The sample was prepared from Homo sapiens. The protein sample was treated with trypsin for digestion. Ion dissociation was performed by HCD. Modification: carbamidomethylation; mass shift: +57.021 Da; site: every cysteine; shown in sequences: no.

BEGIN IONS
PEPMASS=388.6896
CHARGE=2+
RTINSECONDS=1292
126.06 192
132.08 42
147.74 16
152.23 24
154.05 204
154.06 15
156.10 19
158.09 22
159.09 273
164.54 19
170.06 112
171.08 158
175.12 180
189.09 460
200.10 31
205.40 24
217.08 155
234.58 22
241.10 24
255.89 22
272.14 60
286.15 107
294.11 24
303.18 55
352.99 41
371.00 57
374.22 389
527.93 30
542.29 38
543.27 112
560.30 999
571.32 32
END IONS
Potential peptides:
1) SEWAQR 0.95
Chemical formula: C33H49N11O11; Matched intensity: 73%; Bonds covered: 4 of 5; Protein: TBC1 domain family member 25 (TBC1D25, Q3MII6); Location: 270-275; Taxon: Homo sapiens; Measured neutral mass: 775.365 Da; Residues whose order the peaks leave open: S1-E2
Labelled peaks:
| m/z | ion |
|---|---|
| 158.09 | y1-NH3 |
| 159.09 | imm W |
| 175.12 | y1 |
| 189.09 | a2 |
| 200.10 | AQ internal |
| 217.08 | b2 |
| 272.14 | y4-NH3++ |
| 286.15 | y2-NH3 |
| 303.18 | y2 |
| 374.22 | y3 |
| 542.29 | y4-H2O |
| 543.27 | y4-NH3 |
| 560.30 | y4 |